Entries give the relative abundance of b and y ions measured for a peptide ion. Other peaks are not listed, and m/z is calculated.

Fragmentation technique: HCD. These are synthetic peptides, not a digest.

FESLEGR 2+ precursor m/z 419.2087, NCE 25
(175.1190 | 1) <y1+>;
(232.1404 | 11) <y2+>;
(277.1183 | 35) <b2+>;
(361.1830 | 10) <y3+>;
(364.1503 | 4) <b3+>;
(474.2671 | 9) <y4+>;
(561.2991 | 100) <y5+>;
(690.3417 | 16) <y6+>

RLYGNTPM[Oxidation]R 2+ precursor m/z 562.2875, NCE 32
(175.1190 | 75) <y1+>;
(604.3202 | 25) <b5+>;
(705.3679 | 100) <b6+>

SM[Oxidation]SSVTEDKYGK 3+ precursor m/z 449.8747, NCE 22
(235.0747 | 16) <b2+>;
(305.6634 | 5) <y5++>;
(322.1067 | 2) <b3+>;
(367.1976 | 2) <y3+>;
(420.7085 | 6) <y7++>;
(470.2427 | 8) <y8++>;
(495.2926 | 2) <y4+>;
(513.7587 | 10) <y9++>;
(557.2748 | 100) <y10++>;
(630.7925 | 8) <y11++>;
(739.3621 | 5) <y6+>;
(840.4098 | 8) <y7+>

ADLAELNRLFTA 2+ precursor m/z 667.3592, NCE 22
(187.0713 | 4) <b2+>;
(191.1026 | 100) <y2+>;
(300.1554 | 39) <b3+>;
(338.1711 | 25) <y3+>;
(371.1925 | 25) <b4+>;
(442.2352 | 25) <b8++>;
(451.2551 | 5) <y4+>;
(498.7773 | 22) <b9++>;
(500.2351 | 23) <b5+>;
(517.7851 | 3) <y9++>;
(572.3115 | 30) <b10++>;
(574.3271 | 10) <y10++>;
(607.3562 | 9) <y5+>;
(613.3192 | 13) <b6+>;
(622.8353 | 49) <b11++>;
(721.3992 | 33) <y6+>;
(727.3621 | 2) <b7+>;
(834.4832 | 34) <y7+>;
(883.4632 | 19) <b8+>;
(963.5258 | 40) <y8+>;
(996.5472 | 54) <b9+>;
(1034.5629 | 26) <y9+>;
(1143.6157 | 71) <b10+>;
(1147.6470 | 3) <y10+>

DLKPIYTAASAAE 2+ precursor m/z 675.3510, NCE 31
(148.0604 | 80) <y1+>;
(219.0975 | 100) <y2+>;
(229.1183 | 16) <b2+>;
(290.1347 | 9) <y3+>;
(357.2133 | 8) <b3+>;
(377.1667 | 11) <y4+>;
(416.2342 | 17) <b7++>;
(448.2038 | 6) <y5+>;
(451.7527 | 37) <b8++>;
(487.2713 | 23) <b9++>;
(530.7873 | 19) <b10++>;
(566.3058 | 6) <b11++>;
(567.3501 | 16) <b5+>;
(620.2886 | 5) <y7+>;
(730.4134 | 22) <b6+>;
(831.4611 | 32) <b7+>;
(902.4982 | 36) <b8+>;
(973.5353 | 25) <b9+>;
(1060.5674 | 11) <b10+>;
(1131.6045 | 17) <b11+>;
(1202.6416 | 7) <b12+>

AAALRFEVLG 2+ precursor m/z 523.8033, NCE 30
(143.0815 | 9) <b2+>;
(189.1234 | 28) <y2+>;
(214.1186 | 4) <b3+>;
(288.1918 | 2) <y3+>;
(380.2110 | 9) <b7++>;
(429.7452 | 5) <b8++>;
(483.3038 | 3) <b5+>;
(630.3722 | 1) <b6+>;
(720.4039 | 3) <y6+>;
(759.4148 | 42) <b7+>;
(833.4880 | 5) <y7+>;
(858.4832 | 100) <b8+>;
(904.5251 | 13) <y8+>;
(975.5622 | 1) <y9+>

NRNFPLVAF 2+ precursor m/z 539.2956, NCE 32
(166.0863 | 61) <y1+>;
(237.1234 | 41) <y2+>;
(266.6350 | 3) <b4++>;
(271.1513 | 2) <b2+>;
(315.1613 | 25) <b5++>;
(336.1918 | 1) <y3+>;
(371.7034 | 7) <b6++>;
(385.1942 | 2) <b3+>;
(421.2376 | 5) <b7++>;
(532.2626 | 32) <b4+>;
(629.3154 | 2) <b5+>;
(742.3995 | 100) <b6+>;
(841.4679 | 56) <b7+>;
(912.5050 | 18) <b8+>